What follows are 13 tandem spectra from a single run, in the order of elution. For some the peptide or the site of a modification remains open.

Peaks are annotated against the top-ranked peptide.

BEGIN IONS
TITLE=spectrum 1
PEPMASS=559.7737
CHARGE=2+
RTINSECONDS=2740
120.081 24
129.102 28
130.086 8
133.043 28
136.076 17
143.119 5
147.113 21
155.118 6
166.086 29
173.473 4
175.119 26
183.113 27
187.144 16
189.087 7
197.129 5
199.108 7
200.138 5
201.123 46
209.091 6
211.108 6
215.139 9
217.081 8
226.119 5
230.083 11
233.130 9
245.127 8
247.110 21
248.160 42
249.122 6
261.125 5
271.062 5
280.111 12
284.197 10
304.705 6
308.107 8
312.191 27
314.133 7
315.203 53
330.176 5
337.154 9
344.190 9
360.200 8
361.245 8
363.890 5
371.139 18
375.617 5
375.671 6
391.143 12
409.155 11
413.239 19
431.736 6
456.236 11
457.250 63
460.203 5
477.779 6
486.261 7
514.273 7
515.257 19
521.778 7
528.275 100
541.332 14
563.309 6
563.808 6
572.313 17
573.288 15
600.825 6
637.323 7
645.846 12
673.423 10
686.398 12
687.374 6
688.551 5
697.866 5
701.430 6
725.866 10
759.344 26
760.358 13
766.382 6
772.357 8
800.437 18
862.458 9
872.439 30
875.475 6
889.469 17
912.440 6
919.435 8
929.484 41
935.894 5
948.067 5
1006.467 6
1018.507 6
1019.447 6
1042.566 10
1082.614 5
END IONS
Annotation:
  147.113 y1
  486.261 y4
  573.288 y5
  759.344 y7
  872.439 y8
  247.110 b2
  360.200 b3
  129.102 y1-18
  130.086 y1-17
  183.113 b2-64
Leading candidate: VM[+15.9949]IGESID[-18.0106]EK
ID confidence: less likely
Lower-ranked matches: none in contention
Neutral mass: 1117.533 Da

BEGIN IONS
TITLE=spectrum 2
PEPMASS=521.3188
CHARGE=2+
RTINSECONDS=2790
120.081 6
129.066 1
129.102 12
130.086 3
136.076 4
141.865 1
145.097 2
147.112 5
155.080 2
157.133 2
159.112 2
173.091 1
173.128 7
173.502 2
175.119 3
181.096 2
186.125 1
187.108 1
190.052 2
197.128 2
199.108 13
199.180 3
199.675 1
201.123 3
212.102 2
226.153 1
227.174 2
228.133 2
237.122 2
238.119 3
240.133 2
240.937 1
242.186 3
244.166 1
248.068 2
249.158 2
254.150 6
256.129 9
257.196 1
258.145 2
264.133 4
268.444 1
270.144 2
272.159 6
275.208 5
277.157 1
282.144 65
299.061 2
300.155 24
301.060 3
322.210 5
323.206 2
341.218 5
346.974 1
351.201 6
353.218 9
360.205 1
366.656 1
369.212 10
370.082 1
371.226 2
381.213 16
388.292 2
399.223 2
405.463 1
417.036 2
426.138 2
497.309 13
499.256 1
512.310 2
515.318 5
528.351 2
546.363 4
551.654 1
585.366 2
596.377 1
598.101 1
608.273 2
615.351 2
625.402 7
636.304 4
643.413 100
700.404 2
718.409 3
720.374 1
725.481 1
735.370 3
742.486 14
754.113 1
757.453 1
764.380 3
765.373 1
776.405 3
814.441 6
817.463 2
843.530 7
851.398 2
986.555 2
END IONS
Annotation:
  147.112 y1
  275.208 y2
  388.292 y3
  546.363 y5
  643.413 y6
  322.210 y6^2
  742.486 y7
  843.530 y8
  199.108 b2
  300.155 b3
  399.223 b4
  129.102 y1-18
  130.086 y1-17
  257.196 y2-18
  528.351 y5-18
  625.402 y6-18
  181.096 b2-18
  282.144 b3-18
  381.213 b4-18
  272.159 a3
  371.226 a4
  512.310 precursor-18^2
  145.097 int(AT-28)
  155.080 int(PG)
  173.091 int(AT)
  173.128 int(TV-28)
  197.128 int(VP)
  201.123 int(TV)
  238.119 int(PGT-18)
  242.186 int(LK)
  254.150 int(VPG)
  256.129 int(PGT)
  369.212 int(ATVP)
  497.309 int(PGTLK)
Leading candidate: [+27.9949]-VATVPGTLKK
ID confidence: highly likely
Lower-ranked matches: none in contention
Neutral mass: 1040.623 Da

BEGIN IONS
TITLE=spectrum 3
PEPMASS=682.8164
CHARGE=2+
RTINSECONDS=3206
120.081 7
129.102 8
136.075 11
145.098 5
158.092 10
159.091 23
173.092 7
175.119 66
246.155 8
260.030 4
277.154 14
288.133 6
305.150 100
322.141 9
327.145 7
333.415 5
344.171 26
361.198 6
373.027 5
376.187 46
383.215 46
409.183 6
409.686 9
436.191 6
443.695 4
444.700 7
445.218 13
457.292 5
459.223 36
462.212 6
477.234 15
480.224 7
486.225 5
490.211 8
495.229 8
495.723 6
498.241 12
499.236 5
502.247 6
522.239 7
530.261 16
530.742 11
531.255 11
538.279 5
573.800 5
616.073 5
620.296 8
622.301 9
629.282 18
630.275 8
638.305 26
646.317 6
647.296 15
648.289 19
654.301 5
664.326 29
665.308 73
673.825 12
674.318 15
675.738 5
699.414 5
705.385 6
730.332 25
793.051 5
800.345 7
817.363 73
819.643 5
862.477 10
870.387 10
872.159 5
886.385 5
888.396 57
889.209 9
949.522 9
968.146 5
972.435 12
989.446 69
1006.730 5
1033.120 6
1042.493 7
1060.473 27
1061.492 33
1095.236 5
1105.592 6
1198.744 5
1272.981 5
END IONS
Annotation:
  175.119 y1
  246.155 y2
  383.215 y3
  498.241 y4
  629.282 y5
  730.332 y6
  817.363 y7
  409.183 y7^2
  888.396 y8
  444.700 y8^2
  989.446 y9
  495.229 y9^2
  1060.473 y10
  530.742 y10^2
  305.150 b2
  376.187 b3
  477.234 b4
  158.092 y1-17
  480.224 y4-18
  800.345 y7-17
  870.387 y8-18
  436.191 y8-17^2
  486.225 y9-18^2
  522.239 y10-17^2
  459.223 b4-18
  530.261 b5-18
  277.154 a2
  145.098 int(AT-28)
  173.092 int(AT)
  136.075 imm Y
Leading candidate: [+27.9949]-YLATASTMDHAR
ID confidence: highly likely
Lower-ranked matches: none in contention
Neutral mass: 1363.618 Da

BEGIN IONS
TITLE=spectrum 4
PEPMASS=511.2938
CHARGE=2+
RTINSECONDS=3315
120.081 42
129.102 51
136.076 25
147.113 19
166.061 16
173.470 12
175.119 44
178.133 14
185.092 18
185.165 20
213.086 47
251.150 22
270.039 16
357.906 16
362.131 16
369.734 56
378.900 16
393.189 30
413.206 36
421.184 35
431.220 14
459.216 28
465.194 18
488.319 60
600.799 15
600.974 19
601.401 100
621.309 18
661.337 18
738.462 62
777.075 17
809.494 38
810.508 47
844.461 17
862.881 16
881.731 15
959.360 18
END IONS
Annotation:
  175.119 y1
  488.319 y4
  601.401 y5
  738.462 y6
  369.734 y6^2
  809.494 y7
  213.086 b2
  421.184 b4
  185.092 a2
  393.189 a4
  251.150 int(HL)
Leading candidate: [+27.9949]-SPAHLSLIR
ID confidence: about even
Lower-ranked matches: S[+27.9949]PAHLSLIR [less likely]
Positional isomers that this scan does not fully resolve.
Neutral mass: 1020.573 Da

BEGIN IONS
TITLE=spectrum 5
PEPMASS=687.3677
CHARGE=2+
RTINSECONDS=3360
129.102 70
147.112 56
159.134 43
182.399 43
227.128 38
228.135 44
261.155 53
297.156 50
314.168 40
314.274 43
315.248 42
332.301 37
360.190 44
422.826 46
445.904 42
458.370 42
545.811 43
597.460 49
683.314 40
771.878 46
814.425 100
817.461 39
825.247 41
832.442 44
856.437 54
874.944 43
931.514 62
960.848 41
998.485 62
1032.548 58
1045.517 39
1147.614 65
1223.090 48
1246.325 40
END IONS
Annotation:
  147.112 y1
  261.155 y2
  832.442 y7
  931.514 y8
  1032.548 y9
  228.135 b3
  129.102 y1-18
  814.425 y7-18
Leading candidate: AGVNTVT[+27.9949]TLVENK
ID confidence: about even
Lower-ranked matches: AGVNTVTT[+27.9949]LVENK [about even]
Positional isomers that this scan does not fully resolve.
Neutral mass: 1372.721 Da

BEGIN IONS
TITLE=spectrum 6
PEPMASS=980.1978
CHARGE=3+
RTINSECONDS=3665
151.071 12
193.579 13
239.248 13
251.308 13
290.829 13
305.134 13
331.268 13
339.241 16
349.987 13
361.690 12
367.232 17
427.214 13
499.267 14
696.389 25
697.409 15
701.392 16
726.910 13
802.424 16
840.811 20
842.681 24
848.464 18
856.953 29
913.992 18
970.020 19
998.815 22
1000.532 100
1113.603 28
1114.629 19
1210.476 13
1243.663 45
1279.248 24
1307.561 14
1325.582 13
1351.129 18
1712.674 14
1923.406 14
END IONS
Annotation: no assignments
Leading candidate: none found
Neutral mass: 2937.572 Da

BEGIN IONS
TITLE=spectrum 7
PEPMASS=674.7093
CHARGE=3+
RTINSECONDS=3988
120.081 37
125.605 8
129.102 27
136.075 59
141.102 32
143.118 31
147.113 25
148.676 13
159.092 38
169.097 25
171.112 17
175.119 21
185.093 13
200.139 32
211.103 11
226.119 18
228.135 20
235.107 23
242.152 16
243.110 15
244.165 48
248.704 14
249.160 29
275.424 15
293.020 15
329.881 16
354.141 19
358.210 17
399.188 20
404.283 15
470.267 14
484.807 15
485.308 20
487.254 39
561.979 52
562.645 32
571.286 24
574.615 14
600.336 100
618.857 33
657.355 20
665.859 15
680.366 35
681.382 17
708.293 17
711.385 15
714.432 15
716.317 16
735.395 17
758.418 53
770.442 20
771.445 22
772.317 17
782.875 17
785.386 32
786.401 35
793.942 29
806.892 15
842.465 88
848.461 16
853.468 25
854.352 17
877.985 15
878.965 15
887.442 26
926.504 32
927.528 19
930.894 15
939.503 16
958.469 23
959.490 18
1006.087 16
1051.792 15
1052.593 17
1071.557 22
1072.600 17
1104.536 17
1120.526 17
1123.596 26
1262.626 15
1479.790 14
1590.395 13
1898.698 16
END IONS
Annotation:
  175.119 y1
  484.807 y8^2
  680.366 y11^2
  758.418 y13^2
  793.942 y14^2
  842.465 y15^2
  877.985 y16^2
  926.504 y17^2
  171.112 b2
  939.503 b10
  143.118 a2
  120.081 imm F
Leading candidate: VAPAPAGVFT[+27.9949]DIPISNIRR
ID confidence: more likely than not
Lower-ranked matches: VAPAPAGVFTDIPIS[+27.9949]NIRR [less likely]
Positional isomers that this scan does not fully resolve.
Neutral mass: 2021.106 Da

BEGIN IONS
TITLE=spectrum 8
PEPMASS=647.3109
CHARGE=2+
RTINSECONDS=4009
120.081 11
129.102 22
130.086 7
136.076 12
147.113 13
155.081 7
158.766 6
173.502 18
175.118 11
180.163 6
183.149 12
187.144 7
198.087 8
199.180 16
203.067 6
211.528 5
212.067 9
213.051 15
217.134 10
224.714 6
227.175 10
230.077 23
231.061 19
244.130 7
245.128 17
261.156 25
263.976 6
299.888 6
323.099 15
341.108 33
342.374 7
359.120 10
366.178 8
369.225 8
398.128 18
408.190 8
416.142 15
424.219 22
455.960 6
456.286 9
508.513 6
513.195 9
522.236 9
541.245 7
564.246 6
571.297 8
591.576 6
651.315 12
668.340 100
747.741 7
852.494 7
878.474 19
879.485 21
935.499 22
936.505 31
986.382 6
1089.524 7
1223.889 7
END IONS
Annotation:
  147.113 y1
  261.156 y2
  424.219 y3
  668.340 y5
  878.474 y7
  935.499 y8
  231.061 b2
  359.120 b3
  416.142 b4
  513.195 b5
  129.102 y1-18
  130.086 y1-17
  244.130 y2-17
  651.315 y5-17
  213.051 b2-18
  341.108 b3-18
  398.128 b4-18
  203.067 a2
  155.081 int(GP)
  217.134 int(PF-28)
  245.128 int(PF)
  408.190 int(PFY)
  522.236 int(PFYN)
  120.081 imm F
  136.076 imm Y
  879.485 y7 M+1
Leading candidate: [+27.9949]-DSQGPLPFYNK
ID confidence: highly likely
Lower-ranked matches: none in contention
Neutral mass: 1292.607 Da

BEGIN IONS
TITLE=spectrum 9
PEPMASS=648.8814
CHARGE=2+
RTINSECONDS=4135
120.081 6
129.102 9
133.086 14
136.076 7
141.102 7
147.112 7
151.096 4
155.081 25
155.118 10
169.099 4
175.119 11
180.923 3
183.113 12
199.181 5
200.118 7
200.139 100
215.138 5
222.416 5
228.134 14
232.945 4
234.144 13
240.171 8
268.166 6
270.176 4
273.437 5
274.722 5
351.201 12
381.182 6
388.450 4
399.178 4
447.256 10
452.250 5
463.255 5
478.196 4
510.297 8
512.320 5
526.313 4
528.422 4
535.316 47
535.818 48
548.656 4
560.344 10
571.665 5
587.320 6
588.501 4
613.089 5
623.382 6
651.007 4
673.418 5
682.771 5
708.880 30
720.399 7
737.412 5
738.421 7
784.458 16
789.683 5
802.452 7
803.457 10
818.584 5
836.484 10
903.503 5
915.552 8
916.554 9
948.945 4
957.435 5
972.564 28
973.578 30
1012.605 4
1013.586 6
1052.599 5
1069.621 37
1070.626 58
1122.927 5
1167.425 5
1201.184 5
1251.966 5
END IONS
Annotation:
  147.112 y1
  234.144 y2
  447.256 y4
  560.344 y5
  673.418 y6
  802.452 y7
  915.552 y8
  972.564 y9
  1069.621 y10
  535.316 y10^2
  228.134 b2
  737.412 b7
  129.102 y1-18
  784.458 y7-18
  1052.599 y10-17
  526.313 y10-18^2
  720.399 b7-17
  200.139 a2
  268.166 int(IPG)
  535.818 y10^2 M+1
  916.554 y8 M+1
Leading candidate: NIPGIT[+27.9949]LLNVSK
ID confidence: highly likely
Lower-ranked matches: none in contention
Neutral mass: 1295.748 Da

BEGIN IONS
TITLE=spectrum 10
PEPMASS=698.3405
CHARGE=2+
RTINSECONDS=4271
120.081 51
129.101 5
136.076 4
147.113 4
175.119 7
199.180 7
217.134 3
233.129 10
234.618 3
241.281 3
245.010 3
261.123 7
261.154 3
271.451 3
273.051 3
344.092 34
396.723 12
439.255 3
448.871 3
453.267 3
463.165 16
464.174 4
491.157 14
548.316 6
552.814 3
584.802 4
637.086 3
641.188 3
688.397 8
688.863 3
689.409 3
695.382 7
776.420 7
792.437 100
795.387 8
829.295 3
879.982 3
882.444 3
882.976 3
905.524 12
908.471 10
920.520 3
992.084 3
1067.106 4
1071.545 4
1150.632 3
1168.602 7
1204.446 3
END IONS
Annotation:
  175.119 y1
  548.316 y5
  695.382 y6
  792.437 y7
  396.723 y7^2
  905.524 y8
  453.267 y8^2
  273.051 b2
  344.092 b3
  491.157 b4
  463.165 a4
  120.081 imm F
Leading candidate: C[+39.9949]EAFLPFSTGKR
ID confidence: more likely than not
Lower-ranked matches: none in contention
Neutral mass: 1394.666 Da

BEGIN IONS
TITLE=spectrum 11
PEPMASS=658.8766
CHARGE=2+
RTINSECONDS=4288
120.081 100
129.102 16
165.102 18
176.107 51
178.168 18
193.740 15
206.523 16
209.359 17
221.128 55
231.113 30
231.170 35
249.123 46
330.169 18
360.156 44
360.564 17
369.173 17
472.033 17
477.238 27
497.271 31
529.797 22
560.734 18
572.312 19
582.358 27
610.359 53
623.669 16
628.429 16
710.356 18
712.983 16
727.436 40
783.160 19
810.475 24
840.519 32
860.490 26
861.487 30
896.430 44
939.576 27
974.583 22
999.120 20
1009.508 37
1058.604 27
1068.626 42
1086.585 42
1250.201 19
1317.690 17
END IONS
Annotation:
  231.170 y2
  727.436 y7
  840.519 y8
  1068.626 y10
  249.123 b2
  477.238 b4
  1086.585 b10
  231.113 b2-18
  360.156 b3-18
  572.312 b5-18
  221.128 a2
  120.081 imm F
Leading candidate: FTEVLKTN[-17.0265]GLLV
ID confidence: less likely
Lower-ranked matches: none in contention
Neutral mass: 1315.739 Da

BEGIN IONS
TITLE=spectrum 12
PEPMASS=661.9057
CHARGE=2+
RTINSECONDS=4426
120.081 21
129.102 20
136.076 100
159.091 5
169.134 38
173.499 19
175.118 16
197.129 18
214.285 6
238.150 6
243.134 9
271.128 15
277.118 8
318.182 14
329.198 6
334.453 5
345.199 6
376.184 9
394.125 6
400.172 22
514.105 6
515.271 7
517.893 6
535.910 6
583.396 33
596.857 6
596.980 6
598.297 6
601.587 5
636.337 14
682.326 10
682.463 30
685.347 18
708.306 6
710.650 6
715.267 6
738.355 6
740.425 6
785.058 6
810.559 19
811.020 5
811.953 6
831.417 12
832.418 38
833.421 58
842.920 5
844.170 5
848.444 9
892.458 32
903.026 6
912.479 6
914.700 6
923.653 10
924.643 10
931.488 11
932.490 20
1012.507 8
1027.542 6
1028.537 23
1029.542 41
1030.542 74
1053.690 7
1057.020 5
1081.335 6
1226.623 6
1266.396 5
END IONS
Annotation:
  175.118 y1
  583.396 y5
  682.463 y6
  810.559 y7
  923.653 y8
  271.128 b2
  400.172 b3
  740.425 b6
  243.134 a2
Leading candidate: [+27.9949]-ELELKVPLVVR
ID confidence: more likely than not
Lower-ranked matches: none in contention
Neutral mass: 1321.797 Da

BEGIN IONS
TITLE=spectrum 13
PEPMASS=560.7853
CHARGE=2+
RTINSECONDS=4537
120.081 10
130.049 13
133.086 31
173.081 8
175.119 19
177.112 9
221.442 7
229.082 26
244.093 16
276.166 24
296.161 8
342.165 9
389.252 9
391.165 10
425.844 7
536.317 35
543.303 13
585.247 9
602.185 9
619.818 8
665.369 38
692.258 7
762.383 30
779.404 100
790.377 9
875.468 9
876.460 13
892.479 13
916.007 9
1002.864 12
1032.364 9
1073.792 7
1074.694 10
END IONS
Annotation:
  175.119 y1
  276.166 y2
  389.252 y3
  536.317 y4
  665.369 y5
  779.404 y6
  892.479 y7
  229.082 b2
  342.165 b3
  585.247 b5
  762.383 y6-17
  875.468 y7-17
  244.093 int(NE)
  120.081 imm F
Leading candidate: [+27.9949]-AELNEFLTR
ID confidence: highly likely
Lower-ranked matches: none in contention
Neutral mass: 1119.556 Da

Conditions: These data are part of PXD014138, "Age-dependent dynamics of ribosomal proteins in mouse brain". The sample material stems from Mus musculus. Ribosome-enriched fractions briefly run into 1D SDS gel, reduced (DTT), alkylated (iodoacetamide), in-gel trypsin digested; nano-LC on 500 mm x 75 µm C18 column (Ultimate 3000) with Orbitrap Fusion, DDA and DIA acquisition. Recorded for this sample: strain: CD-1 IGS. Peptides were produced with trypsin as the protease. Analysis was carried out on Orbitrap Fusion.